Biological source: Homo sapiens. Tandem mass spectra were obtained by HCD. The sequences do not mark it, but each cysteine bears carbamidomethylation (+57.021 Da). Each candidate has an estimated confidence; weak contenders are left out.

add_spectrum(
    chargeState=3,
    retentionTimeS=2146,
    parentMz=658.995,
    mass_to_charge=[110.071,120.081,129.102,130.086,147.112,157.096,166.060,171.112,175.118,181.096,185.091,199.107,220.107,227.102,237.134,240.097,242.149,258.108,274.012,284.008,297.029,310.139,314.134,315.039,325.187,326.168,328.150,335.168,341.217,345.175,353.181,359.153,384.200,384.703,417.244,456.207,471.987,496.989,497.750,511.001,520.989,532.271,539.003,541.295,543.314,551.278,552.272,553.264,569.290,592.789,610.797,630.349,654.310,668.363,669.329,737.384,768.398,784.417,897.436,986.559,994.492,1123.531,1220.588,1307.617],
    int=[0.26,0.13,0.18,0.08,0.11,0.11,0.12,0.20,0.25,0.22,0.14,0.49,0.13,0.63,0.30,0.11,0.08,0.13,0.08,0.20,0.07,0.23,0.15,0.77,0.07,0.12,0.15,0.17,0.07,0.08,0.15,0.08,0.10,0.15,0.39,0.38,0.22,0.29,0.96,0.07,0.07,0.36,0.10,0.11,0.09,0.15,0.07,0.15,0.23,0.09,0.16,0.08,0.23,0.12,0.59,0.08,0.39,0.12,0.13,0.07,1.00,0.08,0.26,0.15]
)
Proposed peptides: {"PTEQLVSPEPEVHDIER": "99%"}
Modified residues: none | Molecular formula: C85H135N23O31 | Intensity explained: 74%
Assigned peaks:
110.071 H immonium
157.096 internal-SP-CO
171.112 a2+
175.118 y1+
181.096 b2-H2O+
185.091 internal-SP
199.107 b2+
227.102 internal-PE
237.134 internal-VH
240.097 internal-EQ-H2O
242.149 internal-QL
258.108 internal-EQ
310.139 b3-H2O+
314.134 internal-SPE
326.168 internal-PEV
328.150 b3+
335.168 y5++
341.217 internal-QLV
359.153 internal-TEQ
384.703 y6++
417.244 y3+
456.207 b4+
497.750 y8++
532.271 y4+
541.295 a5+
551.278 b5-H2O+
553.264 y9-H2O++
569.290 b5+
610.797 y10++
654.310 y11++
668.363 b6+
669.329 y5+
737.384 b7-H2O+
768.398 y6+
897.436 y7+
994.492 y8+
1123.531 y9+
1220.588 y10+
1307.617 y11+